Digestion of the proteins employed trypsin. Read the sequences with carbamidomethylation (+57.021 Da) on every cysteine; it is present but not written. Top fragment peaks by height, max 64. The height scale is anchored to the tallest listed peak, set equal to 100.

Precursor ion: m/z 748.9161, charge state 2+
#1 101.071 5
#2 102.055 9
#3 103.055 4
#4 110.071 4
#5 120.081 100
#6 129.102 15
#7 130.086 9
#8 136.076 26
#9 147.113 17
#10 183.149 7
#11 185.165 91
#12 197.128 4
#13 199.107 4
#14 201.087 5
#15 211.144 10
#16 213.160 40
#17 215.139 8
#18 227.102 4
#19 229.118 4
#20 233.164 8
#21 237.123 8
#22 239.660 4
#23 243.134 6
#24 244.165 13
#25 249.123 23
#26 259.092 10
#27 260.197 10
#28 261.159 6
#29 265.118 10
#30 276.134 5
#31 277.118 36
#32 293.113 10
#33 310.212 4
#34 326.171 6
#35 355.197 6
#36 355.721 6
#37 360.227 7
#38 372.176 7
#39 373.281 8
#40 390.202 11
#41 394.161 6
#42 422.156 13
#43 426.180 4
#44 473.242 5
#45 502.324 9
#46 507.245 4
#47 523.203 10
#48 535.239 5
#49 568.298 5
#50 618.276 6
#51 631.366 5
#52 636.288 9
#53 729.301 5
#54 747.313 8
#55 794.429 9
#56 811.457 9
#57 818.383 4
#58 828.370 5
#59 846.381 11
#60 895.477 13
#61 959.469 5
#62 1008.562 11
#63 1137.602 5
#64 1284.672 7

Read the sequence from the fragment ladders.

The precursor at m/z 748.9161, charge 2+, has a neutral mass of 1495.818 Da.

y series, read from the C-terminus, beginning at water plus a proton (19.018):
y1 147.113: +128.095 = K
y2 260.197: +113.084 = L/I
y3 373.281: +113.084 = L/I
y4 502.324: +129.043 = E
y5 631.366: +129.042 = E
y6 794.429: +163.063 = Y
y7 895.477: +101.048 = T
y8 1008.562: +113.085 = L/I
y9 1137.602: +129.040 = E
y10 1284.672: +147.070 = F
From the last y ion to the intact peptide (MH+): 212.15 = a gap consistent with L/I + V

b ladder from the N-terminus, baseline proton = 1.007:
b2 213.160: +212.153 = a gap consistent with L/I + V
b3 360.227: +147.067 = F

These steps get as far as [212.153]FELTYEELLK, leaving the gaps open. Each L may be isoleucine.

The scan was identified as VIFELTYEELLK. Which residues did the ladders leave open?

Gap 212.153 -> VI (212.152)
Peptide mass: 1495.817 Da (calculated).

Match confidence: almost certain, 99%
Peak annotations: y1 +K 147.113 | y2 +L 260.197 | y3 +L 373.281 | y4 +E 502.324 | y5 +E 631.366 | y6 +Y 794.429 | y7 +T 895.477 | y8 +L 1008.562 | y9 +E 1137.602 | y10 +F 1284.672 | b2 +VI 213.160 | b3 +F 360.227 | y1-H2O 129.102 | y1-NH3 130.086 | a2 185.165 | int(LT-H2O) 197.128 | int(LT) 215.139 | int(IF-CO) 233.164 | int(TY-CO) 237.123 | int(EL) 243.134 | int(FE-CO) 249.123 | int(EE) 259.092 | int(IF) 261.159 | int(TY) 265.118 | int(FE) 277.118 | int(YE) 293.113 | int(EEL) 372.176 | int(IFE) 390.202 | int(TYE) 394.161 | int(YEE) 422.156 | int(ELTY) 507.245 | int(TYEE) 523.203 | int(YEEL) 535.239 | immonium E 102.055 | immonium F 120.081 | immonium Y 136.076